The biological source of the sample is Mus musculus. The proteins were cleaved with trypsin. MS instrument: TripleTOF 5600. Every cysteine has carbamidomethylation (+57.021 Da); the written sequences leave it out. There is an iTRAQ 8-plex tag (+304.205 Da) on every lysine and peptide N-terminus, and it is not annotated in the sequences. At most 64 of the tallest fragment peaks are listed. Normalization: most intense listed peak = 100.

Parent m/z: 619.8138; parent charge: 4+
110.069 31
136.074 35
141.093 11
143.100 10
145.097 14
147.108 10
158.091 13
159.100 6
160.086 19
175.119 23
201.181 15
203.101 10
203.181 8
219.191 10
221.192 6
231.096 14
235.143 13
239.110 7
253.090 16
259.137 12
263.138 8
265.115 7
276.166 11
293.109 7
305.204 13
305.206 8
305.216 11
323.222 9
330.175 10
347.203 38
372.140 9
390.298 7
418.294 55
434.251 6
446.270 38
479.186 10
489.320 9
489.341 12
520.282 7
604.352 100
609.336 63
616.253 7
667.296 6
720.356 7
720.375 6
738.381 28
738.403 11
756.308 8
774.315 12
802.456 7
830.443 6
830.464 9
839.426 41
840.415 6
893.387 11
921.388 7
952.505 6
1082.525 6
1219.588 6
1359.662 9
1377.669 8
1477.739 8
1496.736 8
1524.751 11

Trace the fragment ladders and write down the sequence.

Precursor record: m/z 619.8138 | charge 4+ | neutral mass 2475.226 Da.

Start at 19.018 (water plus a proton) and follow the y series from the C-terminus:
y1 175.119: +156.101 = R
y2 276.166: +101.047 = T
y3 347.203: +71.037 = A
y4 446.270: +99.067 = V
y5 609.336: +163.066 = Y
y6 738.381: +129.045 = E
y7 839.426: +101.045 = T
y8 952.505: +113.079 = L/I
From the final y ion to the whole peptide (MH+): 1523.73 = an open gap

b series from the N-terminal end, starting value H+ (1.007):
b1 418.294: +417.287 = L/I with the terminal +304.21
b2 489.341: +71.047 = A
b3 604.352: +115.011 = D
b5 830.464: +226.112 = tentatively E + P, order unknown
b ion 1377.669: +547.205 = an open gap
b ion 1524.751: +147.082 = F

That gives LAD{226.112}{547.205}FLTEYVATR; these steps do not settle the rest. Each L may be isoleucine.

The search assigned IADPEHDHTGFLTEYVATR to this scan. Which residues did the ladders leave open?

PE weighs 226.095, for the gap of 226.112.
HDHTG weighs 547.214, for the gap of 547.205.
Whole peptide: calculated 2475.234 Da, measured 2475.226.

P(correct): 0.99
Peak annotations: H immonium at 110.069; Y immonium at 136.074; y1-NH3 at 158.091; y1 at 175.119; int. TE-CO at 203.101; int. TE at 231.096; int. YV-CO at 235.143; y2-NH3 at 259.137; int. YV at 263.138; y2 at 276.166; y3-NH3 at 330.175; y3 at 347.203; a1 at 390.298; b1 at 418.294; y4 at 446.270; int. DPEH at 479.186; b2 at 489.341; b3 at 604.352; y5 at 609.336; y6-H2O at 720.375; y6 at 738.381; a5 at 802.456; b5 at 830.464; y7 at 839.426; y8 at 952.505; b7 at 1082.525; b8 at 1219.588; b10-H2O at 1359.662; b10 at 1377.669; a11 at 1496.736; b11 at 1524.751